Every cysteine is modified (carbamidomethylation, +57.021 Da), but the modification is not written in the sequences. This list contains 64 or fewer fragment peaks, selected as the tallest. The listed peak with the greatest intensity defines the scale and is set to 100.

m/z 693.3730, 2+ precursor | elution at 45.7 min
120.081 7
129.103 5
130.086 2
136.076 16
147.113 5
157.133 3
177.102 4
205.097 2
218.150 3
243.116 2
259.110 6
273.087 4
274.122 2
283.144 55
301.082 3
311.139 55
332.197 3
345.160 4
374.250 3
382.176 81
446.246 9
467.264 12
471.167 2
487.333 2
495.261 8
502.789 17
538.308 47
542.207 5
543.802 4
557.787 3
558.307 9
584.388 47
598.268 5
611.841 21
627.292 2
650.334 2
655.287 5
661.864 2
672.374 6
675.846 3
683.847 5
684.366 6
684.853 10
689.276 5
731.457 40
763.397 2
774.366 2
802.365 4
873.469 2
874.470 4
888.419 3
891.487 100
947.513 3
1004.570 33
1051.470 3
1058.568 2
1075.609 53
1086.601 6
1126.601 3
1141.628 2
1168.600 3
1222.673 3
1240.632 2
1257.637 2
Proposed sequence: YFAICFPLRAK
Estimated confidence: 0.99
Modified residues: only the fixed ones
Formula: C67H100N16O14S
Theoretical neutral mass: 1384.7326 Da
Precursor mass error: -0.8 ppm
Share of listed intensity explained: 85%
Cleavages seen: 10 of 10
Order not fixed by the main ion series: none
Peak identities: Imm-F at 120.081 | y(1)-H2O at 129.103 | y(1)-NH3 at 130.086 | Imm-Y at 136.076 | y(1) at 147.113 | y(2) at 218.150 | int(IC) at 274.122 | a(2) at 283.144 | b(2) at 311.139 | int(FAI) at 332.197 | int(AIC) at 345.160 | y(3) at 374.250 | b(3) at 382.176 | y(7)^2+ at 446.246 | a(4) at 467.264 | y(4) at 487.333 | b(4) at 495.261 | y(8)^2+ at 502.789 | y(9)^2+ at 538.308 | y(5) at 584.388 | y(10)^2+ at 611.841 | a(5) at 627.292 | b(5) at 655.287 | precursor-H2O^2+ at 684.366 | y(6) at 731.457 | a(6) at 774.366 | b(6) at 802.365 | y(7) at 891.487 | y(8) at 1004.570 | y(9) at 1075.609 | b(9) at 1168.600 | y(10) at 1222.673

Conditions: Ions fragmented via HCD. These are synthetic peptides, not a digest.